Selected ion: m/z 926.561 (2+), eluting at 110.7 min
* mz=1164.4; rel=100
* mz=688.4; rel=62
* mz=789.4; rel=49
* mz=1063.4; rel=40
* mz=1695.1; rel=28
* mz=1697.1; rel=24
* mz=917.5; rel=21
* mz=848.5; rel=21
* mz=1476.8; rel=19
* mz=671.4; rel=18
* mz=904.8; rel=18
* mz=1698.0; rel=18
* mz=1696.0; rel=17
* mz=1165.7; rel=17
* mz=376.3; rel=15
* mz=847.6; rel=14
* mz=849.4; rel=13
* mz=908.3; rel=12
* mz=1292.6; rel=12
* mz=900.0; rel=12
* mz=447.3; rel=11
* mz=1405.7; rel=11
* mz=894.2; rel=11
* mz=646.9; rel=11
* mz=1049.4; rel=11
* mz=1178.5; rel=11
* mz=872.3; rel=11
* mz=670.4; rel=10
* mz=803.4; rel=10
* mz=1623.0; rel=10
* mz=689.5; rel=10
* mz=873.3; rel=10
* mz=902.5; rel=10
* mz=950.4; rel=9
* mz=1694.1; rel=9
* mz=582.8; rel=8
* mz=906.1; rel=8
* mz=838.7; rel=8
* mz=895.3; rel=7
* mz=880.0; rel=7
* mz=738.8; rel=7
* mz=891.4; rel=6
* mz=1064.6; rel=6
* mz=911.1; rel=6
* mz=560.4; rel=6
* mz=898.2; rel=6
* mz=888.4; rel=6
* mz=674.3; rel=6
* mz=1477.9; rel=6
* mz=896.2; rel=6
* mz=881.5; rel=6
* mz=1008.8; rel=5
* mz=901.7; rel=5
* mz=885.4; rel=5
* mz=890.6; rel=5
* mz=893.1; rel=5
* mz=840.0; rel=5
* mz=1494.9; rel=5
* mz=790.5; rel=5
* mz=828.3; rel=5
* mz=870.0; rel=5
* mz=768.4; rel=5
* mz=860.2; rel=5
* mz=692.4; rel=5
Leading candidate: (tmt)-SK(tmt)DIFDQLAK(tmt)
How sure: very high
Close rivals: none
Formula: C76[13C]12H145N16[15N]3O23
Theoretical neutral mass: 1851.1074 Da
Explained intensity: 57%
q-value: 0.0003
From protein: DNA replication licensing factor MCM3 (MCM3, P25205)
Position in protein: 292-301
Measured neutral mass: 1851.107 Da
Order not shown by the fragments: none
Fragment ions: y_1 (376.3) | y_2 (447.3) | y_3 (560.4) | b_6 2+ (582.8) | b_7 2+ (646.9) | y_4-H2O (670.4) | y_4-NH3 (671.4) | b_2 (674.3) | y_4 (688.4) | y_4 isotope (689.5) | b_9 2+ (738.8) | y_9 2+ (768.4) | b_3 (789.4) | b_3 isotope (790.5) | y_5 (803.4) | b_4-NH3 (885.4) | b_4 (902.5) | precursor-H2O 2+ (917.5) | y_6 (950.4) | y_7 (1063.4) | y_7 isotope (1064.6) | b_6 (1164.4) | y_8 (1178.5) | b_7 (1292.6) | b_8 (1405.7) | b_9 (1476.8) | b_9 isotope (1477.9)

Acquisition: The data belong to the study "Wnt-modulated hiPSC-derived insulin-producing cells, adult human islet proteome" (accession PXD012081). In terms of species, the sample is from Homo sapiens. Sample details: run type: fraction series; material: hiPSC-derived pancreatic endocrine cells and adult pancreatic islets (mixed in TMT pool); extract: basic pH reversed-phase peptide fraction. Protease: trypsin. The instrument was Orbitrap Fusion, and the fragmentation method was CID. Fragment masses are of low resolution, good to about 0.5 m/z.